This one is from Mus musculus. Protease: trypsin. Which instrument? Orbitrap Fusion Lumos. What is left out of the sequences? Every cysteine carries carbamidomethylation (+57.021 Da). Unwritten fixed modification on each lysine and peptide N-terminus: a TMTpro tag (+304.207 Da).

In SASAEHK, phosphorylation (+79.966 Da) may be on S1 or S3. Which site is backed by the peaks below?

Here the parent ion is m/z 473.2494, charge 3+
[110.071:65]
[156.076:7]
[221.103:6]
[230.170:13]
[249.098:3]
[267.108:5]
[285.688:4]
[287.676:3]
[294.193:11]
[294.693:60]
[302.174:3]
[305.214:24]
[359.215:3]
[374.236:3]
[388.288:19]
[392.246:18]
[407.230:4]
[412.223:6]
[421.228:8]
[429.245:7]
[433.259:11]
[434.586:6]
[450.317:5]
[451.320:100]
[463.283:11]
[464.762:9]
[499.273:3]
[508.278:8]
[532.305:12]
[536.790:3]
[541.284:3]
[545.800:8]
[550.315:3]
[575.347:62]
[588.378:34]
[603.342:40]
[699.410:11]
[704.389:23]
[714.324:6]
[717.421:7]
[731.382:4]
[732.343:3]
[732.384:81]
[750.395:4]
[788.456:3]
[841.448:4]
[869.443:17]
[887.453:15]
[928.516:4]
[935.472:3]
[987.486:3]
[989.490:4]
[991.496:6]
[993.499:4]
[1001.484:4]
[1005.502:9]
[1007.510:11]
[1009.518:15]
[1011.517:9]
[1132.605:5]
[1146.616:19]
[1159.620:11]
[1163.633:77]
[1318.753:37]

Site: S3. Peptide: SAS[Phospho]AEHK. Checked against b1 at 392.246 and b2 at 463.283: S3 fits, no fit for S1.

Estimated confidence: very strong, 99%
Annotation: 451.320 -> y1 +K; 588.378 -> y2 +H; 294.693 -> y2^2+; 717.421 -> y3 +E; 359.215 -> y3^2+; 788.456 -> y4 +A; 392.246 -> b1 +S; 463.283 -> b2 +A; 699.410 -> y3-H2O; 429.245 -> y5-H3PO4^2+; 928.516 -> y6-H3PO4; 464.762 -> y6-H3PO4^2+; 532.305 -> b3-H3PO4; 603.342 -> b4-H3PO4; 732.384 -> b5-H3PO4; 869.443 -> b6-H3PO4; 249.098 -> internal EH-H2O; 267.108 -> internal EH; 110.071 -> immonium H; 305.214 -> tag ion